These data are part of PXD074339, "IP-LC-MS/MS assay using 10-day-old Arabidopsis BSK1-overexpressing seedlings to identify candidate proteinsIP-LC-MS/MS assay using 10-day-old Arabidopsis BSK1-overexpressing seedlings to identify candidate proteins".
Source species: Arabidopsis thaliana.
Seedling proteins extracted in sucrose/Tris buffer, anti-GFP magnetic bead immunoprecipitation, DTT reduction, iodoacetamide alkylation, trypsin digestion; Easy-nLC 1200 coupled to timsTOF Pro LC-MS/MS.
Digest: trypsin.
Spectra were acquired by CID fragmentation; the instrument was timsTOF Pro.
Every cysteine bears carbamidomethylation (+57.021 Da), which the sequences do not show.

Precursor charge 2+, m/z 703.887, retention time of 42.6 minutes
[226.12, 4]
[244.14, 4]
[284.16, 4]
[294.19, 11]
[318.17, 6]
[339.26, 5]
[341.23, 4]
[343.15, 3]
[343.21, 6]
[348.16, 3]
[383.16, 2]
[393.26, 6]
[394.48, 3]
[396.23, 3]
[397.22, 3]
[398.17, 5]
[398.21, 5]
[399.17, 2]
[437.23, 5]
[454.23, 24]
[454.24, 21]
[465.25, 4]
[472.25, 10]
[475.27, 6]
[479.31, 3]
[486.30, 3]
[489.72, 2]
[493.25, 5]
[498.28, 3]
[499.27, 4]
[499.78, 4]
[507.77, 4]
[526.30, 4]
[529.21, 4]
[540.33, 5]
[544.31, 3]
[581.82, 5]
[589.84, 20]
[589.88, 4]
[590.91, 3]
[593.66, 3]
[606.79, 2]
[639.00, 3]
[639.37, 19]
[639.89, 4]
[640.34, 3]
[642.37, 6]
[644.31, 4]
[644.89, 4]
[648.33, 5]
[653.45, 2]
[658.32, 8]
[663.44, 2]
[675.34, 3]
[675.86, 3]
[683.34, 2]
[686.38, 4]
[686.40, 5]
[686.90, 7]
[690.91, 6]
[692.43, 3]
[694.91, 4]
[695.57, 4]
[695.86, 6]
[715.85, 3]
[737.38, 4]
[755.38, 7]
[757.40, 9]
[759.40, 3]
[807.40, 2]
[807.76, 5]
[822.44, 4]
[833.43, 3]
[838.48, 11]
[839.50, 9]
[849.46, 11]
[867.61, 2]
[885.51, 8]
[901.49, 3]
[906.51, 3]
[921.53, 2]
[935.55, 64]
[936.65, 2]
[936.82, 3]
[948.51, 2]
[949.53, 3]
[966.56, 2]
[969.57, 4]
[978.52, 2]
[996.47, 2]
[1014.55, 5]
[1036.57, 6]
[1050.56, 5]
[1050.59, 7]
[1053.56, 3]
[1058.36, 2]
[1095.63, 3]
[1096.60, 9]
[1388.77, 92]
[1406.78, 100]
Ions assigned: 294.19 is y2 | 393.26 is y3 | 540.33 is y4 | 838.48 is y7 | 935.55 is y8 | 1050.56 is y9 | 589.84 is y10++ | 639.37 is y11++ | 472.25 is b4 | 683.34 is b6 | 1014.55 is b9 | 507.77 is b9++ | 454.23 is b4-H2O | 849.46 is b8-H2O | 499.27 is b9-NH3++ | 1096.60 is b10-NH3 | 1406.78 is precursor | 398.17 is int(DPNA)
Call: EVKDPNAIFVFK
Posterior probability: 99%
PTMs: none; Molecular formula: C67H103N15O18; Theoretical neutral mass: 1405.7606 Da; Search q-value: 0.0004; Observed mass: 1405.759 Da; Cleavage: one end was not made by the enzyme; Order taken from the database: A7-I8, F11-K12